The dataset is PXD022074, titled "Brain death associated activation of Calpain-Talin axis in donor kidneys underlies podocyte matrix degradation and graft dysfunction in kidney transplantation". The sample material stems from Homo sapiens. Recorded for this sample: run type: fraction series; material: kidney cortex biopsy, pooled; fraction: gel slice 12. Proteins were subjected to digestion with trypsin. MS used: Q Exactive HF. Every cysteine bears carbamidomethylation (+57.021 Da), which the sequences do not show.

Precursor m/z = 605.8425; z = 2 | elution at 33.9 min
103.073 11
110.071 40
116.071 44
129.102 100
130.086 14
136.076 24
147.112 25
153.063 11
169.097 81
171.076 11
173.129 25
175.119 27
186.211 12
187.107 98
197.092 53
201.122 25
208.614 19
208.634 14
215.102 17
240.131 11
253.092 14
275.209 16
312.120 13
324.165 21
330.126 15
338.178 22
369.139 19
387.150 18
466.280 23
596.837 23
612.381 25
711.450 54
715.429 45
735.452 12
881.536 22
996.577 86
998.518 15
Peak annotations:
- y1-H2O, 129.102
- a2, 187.107
- y9, 996.577
- y6, 711.450
- b2-H2O, 197.092
- a1, 116.071
- immonium H, 110.071
- y5, 612.381
- y1, 147.112
- prec-H2O++, 596.837
- internal VSH, 324.165
- b4-H2O, 369.139
- b4, 387.150
- b2, 215.102
- y2, 275.209
- b3, 330.126
- y1-NH3, 130.086
- b3-H2O, 312.120
Candidate sequences:
1. (+42.01)-TADGIVSHLKK (fairly confident)
Modifications: acetylation on the N-terminus
Precursor mass error: -1.1 ppm
Share of listed intensity explained: 62%
Cleavages seen: 7 of 10
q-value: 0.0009
Source protein: Protein disulfide-isomerase A3 (PDIA3, P30101)
Measured neutral mass: 1209.670 Da
Order taken from the database: T1-A2, S7-L9